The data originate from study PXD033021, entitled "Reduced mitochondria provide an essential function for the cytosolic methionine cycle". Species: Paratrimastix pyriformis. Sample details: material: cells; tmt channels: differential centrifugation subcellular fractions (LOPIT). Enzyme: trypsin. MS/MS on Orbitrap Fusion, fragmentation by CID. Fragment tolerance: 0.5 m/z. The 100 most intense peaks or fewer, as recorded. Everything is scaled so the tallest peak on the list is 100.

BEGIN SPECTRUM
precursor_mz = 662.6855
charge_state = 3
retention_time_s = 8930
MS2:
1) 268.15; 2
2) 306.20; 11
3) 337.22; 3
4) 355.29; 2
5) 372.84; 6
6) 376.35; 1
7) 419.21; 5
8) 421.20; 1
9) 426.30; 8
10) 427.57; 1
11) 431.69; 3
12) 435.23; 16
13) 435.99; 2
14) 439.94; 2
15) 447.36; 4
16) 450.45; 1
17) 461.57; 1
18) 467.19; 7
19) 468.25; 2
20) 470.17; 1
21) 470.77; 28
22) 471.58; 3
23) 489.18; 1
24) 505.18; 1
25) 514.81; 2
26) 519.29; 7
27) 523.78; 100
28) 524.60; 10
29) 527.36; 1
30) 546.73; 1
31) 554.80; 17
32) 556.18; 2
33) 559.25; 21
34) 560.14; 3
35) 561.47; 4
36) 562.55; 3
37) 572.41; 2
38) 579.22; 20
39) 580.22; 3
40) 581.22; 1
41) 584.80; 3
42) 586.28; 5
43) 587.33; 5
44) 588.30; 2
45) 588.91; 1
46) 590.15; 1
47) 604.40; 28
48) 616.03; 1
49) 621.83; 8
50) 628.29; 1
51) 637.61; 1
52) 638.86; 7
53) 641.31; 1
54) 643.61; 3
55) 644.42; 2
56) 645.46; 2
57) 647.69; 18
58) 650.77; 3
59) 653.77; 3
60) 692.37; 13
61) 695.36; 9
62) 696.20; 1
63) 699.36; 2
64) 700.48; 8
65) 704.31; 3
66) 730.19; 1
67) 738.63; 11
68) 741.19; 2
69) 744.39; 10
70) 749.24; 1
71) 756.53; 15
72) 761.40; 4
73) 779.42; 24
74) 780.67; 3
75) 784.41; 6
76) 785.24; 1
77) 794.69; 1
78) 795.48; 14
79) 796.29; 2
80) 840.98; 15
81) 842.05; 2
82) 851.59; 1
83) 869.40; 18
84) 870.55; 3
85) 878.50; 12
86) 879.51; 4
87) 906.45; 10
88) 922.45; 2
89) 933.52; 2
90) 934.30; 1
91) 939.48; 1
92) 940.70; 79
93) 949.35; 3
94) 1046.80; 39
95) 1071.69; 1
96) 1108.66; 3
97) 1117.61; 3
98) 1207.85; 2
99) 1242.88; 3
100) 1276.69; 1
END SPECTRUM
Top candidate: [+229.1629]-YFDTIAPAVSLC[+57.0215]LMR
Chance of being right: 99%
Mods: a TMT 6/10/11-plex tag on the N-terminus and carbamidomethylation on C12
Mass error: +1.5 ppm
Matched intensity: 72%
Protein match: Pre-mRNA-splicing factor RSE1 (PAPYR_6125, A0ABQ8UH97)
Protein's organism: Paratrimastix pyriformis
Observed mass: 1985.035 Da
Interpreted peaks: 306.20 y2, 419.21 y3, 579.22 y4, 692.37 y5, 779.42 y6, 878.50 y7, 1046.80 y9, 523.78 y9(2+), 1117.61 y10, 559.25 y10(2+), 756.53 b4, 869.40 b5, 435.23 b5(2+), 940.70 b6, 470.77 b6(2+), 519.29 b7(2+), 1108.66 b8, 554.80 b8(2+), 1207.85 b9, 604.40 b9(2+), 647.69 b10(2+), 784.41 b12(2+), 840.98 b13(2+), 906.45 b14(2+), 761.40 y6-H2O, 695.36 b11-H2O(2+), 580.22 y4 isotope, 870.55 b5 isotope, 879.51 y7 isotope